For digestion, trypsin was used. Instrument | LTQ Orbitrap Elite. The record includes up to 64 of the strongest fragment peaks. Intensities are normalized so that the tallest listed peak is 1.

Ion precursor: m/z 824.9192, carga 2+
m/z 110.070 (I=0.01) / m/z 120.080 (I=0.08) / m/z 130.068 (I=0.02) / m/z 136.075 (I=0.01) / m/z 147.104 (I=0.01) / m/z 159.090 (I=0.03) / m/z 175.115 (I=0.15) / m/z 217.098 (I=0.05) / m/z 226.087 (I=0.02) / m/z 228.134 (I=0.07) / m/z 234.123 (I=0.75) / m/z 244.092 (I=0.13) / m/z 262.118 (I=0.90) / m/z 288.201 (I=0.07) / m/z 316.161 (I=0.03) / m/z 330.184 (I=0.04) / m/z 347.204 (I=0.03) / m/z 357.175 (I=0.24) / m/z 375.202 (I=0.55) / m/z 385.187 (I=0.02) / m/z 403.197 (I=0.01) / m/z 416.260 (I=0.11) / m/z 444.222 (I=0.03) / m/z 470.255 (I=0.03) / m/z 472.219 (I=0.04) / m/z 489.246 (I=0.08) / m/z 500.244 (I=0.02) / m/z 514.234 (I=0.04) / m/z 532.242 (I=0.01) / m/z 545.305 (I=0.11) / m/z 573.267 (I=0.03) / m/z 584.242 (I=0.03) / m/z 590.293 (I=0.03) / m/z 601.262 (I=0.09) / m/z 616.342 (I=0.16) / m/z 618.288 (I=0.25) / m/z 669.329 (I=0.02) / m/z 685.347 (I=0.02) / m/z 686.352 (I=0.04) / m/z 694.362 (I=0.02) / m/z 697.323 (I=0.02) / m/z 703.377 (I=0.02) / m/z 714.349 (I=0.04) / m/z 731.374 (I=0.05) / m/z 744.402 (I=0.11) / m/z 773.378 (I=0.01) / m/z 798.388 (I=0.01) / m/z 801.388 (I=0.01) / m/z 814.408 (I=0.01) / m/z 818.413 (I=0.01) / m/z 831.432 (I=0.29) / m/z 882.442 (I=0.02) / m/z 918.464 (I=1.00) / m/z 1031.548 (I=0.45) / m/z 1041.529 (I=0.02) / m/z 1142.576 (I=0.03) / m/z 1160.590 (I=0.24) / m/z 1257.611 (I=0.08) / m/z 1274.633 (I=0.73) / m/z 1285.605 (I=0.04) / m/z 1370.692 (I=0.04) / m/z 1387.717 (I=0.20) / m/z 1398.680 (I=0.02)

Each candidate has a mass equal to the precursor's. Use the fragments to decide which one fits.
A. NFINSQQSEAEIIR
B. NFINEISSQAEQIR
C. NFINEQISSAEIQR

The answer is B. Ion types: b and y; matched: 8 for A, 17 for B and 13 for C.

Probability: 0.99
Ions assigned: imm F (120.080); int(IN) (228.134); a2 (234.123); int(NE) (244.092); b2 (262.118); y2 (288.201); a3 (347.204); int(INE) (357.175); b3 (375.202); y3 (416.260); b4-NH3 (472.219); b4 (489.246); y4 (545.305); a5 (590.293); b5-NH3 (601.262); y5 (616.342); b5 (618.288); y12^2 (694.362); a6 (703.377); b6-NH3 (714.349); b6 (731.374); y6 (744.402); y7-NH3 (814.408); y7 (831.432); y8 (918.464); y9 (1031.548); y10-H2O (1142.576); y10 (1160.590); y11-NH3 (1257.611); y11 (1274.633); y12-NH3 (1370.692); y12 (1387.717)